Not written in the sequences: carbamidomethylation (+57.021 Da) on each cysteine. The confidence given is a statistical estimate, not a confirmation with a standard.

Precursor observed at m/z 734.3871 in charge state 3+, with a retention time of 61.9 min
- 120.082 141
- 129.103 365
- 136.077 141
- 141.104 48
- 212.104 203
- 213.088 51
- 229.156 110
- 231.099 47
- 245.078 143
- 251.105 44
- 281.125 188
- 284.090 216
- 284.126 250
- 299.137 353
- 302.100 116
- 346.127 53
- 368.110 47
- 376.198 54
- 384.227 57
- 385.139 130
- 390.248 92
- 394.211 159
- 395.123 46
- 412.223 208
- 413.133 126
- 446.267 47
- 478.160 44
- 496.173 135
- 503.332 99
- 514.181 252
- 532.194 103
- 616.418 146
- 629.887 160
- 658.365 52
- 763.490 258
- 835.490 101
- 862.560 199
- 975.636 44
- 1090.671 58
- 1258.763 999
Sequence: EGDETPNSIPADIVFIIKDK (highly likely, 90%)
Modifications: none | Mass error: +6.0 ppm | Observed mass: 2200.139 Da | Residues the ladder does not order: E1-D3, E4-T5, P6-I9, P10-A11, I17-K20
Interpreted peaks:
| m/z | ion |
|---|---|
| 120.082 | F immonium |
| 129.103 | y1-H2O |
| 284.090 | b3-H2O |
| 284.126 | int PAD |
| 299.137 | int PNS |
| 302.100 | b3 |
| 346.127 | int DET |
| 412.223 | int PNSI |
| 413.133 | b4-H2O |
| 503.332 | y4 |
| 514.181 | b5-H2O |
| 532.194 | b5 |
| 616.418 | y5 |
| 629.887 | y11^2 |
| 763.490 | y6 |
| 835.490 | y15^2 |
| 862.560 | y7 |
| 975.636 | y8 |
| 1090.671 | y9 |
| 1258.763 | y11 |

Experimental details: Sample organism: Homo sapiens. For digestion, trypsin was used. The fragmentation method was HCD.